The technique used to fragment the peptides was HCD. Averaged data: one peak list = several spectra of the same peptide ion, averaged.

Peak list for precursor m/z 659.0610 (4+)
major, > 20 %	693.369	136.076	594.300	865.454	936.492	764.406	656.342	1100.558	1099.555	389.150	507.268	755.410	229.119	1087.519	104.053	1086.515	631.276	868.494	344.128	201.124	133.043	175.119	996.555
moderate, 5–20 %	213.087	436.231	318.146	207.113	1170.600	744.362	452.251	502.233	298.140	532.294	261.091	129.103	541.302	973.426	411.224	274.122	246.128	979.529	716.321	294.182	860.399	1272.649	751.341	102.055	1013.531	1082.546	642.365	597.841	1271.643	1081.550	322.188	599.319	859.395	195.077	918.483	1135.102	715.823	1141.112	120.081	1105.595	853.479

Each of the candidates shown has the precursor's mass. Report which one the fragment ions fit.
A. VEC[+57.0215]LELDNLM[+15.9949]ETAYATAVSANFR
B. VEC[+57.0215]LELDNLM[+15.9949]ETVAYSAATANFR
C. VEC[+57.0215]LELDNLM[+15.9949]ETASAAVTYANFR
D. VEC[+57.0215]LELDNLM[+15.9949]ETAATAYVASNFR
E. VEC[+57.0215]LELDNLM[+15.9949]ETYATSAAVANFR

Candidate A. Matching the b and y ions to the spectrum gives 20 for A, 14 for B, 15 for C, 16 for D and 15 for E.

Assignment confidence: 99%
Peak labels:
Imm-E	102.055
Imm-M	104.053
Imm-F	120.081
Imm-C(cam)	133.043
Imm-Y	136.076
y1	175.119
a2	201.124
b2	229.119
C[+57.0215]L-CO internal	246.128
C[+57.0215]L internal	274.122
y2	322.188
b3	389.150
y3	436.231
b4	502.233
y4	507.268
y5	594.300
b5	631.276
y6	693.369
b6	744.362
y7	764.406
b7	859.395
b7 isotope	860.399
y8	865.454
y9-H2O	918.483
y9	936.492
b8	973.426
y10-H2O	1081.550
y10-H2O isotope	1082.546
b9	1086.515
b9 isotope	1087.519
y10	1099.555
y10 isotope	1100.558
y11	1170.600
y12	1271.643
y12 isotope	1272.649